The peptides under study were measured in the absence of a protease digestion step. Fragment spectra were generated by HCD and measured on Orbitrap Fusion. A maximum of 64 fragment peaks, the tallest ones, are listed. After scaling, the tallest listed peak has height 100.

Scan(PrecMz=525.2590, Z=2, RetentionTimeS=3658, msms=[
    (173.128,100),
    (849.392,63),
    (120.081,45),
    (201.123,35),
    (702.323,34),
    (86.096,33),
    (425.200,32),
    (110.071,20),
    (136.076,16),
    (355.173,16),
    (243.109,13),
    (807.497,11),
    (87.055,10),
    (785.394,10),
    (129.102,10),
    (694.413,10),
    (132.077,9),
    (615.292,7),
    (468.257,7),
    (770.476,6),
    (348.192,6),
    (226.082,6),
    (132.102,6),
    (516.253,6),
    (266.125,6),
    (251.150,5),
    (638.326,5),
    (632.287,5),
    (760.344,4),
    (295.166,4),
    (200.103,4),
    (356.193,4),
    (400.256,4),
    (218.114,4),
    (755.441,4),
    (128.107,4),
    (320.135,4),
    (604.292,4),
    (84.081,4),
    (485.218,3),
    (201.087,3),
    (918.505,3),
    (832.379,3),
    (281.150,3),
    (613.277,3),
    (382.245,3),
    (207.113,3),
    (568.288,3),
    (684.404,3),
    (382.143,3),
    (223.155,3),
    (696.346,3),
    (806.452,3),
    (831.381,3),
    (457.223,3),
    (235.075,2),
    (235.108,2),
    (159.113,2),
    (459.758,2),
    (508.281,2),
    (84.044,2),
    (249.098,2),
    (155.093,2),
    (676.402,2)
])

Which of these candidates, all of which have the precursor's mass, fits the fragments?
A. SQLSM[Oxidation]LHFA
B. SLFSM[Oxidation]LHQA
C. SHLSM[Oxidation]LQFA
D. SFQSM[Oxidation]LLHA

B. b and y ions that find a matching peak: 0 for A, 9 for B, 0 for C and 1 for D.

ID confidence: high, 99%
Ion assignments:
- immonium Q-NH3, 84.04
- immonium L/I, 86.10
- immonium H, 110.07
- immonium F, 120.08
- a_2, 173.13
- y_2-H2O, 200.10
- y_2-NH3, 201.09
- b_2, 201.12
- internal FS-CO, 207.11
- y_2, 218.11
- internal LH-CO, 223.16
- internal SM[Oxidation], 235.08
- internal FS, 235.11
- internal LH, 251.15
- internal HQ, 266.13
- b_3, 348.19
- y_3, 355.17
- internal FSM[Oxidation], 382.14
- y_7^2, 425.20
- y_4, 468.26
- internal SM[Oxidation]LH, 485.22
- precursor-H2O^2, 516.25
- y_5, 615.29
- y_6-CH4SO, 638.33
- y_6, 702.32
- y_7-CH4SO, 785.39
- y_7-H2O, 831.38
- y_7, 849.39